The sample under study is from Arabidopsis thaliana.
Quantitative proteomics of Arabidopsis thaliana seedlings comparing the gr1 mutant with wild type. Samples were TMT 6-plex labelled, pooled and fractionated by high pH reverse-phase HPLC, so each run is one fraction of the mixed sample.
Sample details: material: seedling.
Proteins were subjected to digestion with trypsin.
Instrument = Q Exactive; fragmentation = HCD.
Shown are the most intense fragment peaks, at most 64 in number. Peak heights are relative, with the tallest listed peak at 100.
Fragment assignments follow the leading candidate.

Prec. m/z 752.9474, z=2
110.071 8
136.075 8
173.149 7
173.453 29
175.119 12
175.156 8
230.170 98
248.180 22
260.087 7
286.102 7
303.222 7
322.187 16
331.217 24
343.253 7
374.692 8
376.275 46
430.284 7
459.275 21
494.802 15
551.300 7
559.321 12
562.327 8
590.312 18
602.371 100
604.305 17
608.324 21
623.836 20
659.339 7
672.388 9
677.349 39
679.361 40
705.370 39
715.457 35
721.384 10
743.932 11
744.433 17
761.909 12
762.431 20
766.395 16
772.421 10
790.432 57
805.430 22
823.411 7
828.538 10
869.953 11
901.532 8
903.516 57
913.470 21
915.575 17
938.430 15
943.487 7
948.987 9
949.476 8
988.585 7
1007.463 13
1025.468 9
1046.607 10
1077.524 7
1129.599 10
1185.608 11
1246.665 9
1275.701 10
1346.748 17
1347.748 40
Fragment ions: intact tag = 230.17 | a1 = 303.22 | b1 = 331.22 | y1 = 376.28 | b2 = 459.28 | a3 = 562.33 | b3 = 590.31 | y3 = 602.37 | b4-H2O = 659.34 | b4 = 677.35 | y4 = 715.46 | precursor-H2O²⁺ = 743.93 | precursor-NH3²⁺ = 744.43 | b5-H2O = 772.42 | b5 = 790.43 | y5 = 828.54 | b6 = 903.52 | y6 = 915.58 | y7 = 1046.61 | b8 = 1129.60
Interpretation: [+229.1629]-TQMSILPEK[+229.1629] (confidence 90%)
Theoretical neutral mass: 1503.8736 Da
Mass error: +4.4 ppm
Explained intensity: 50%
Bond coverage: 7 of 8
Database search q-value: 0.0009
Observed mass: 1503.880 Da
Order not shown by the fragments: P7-E8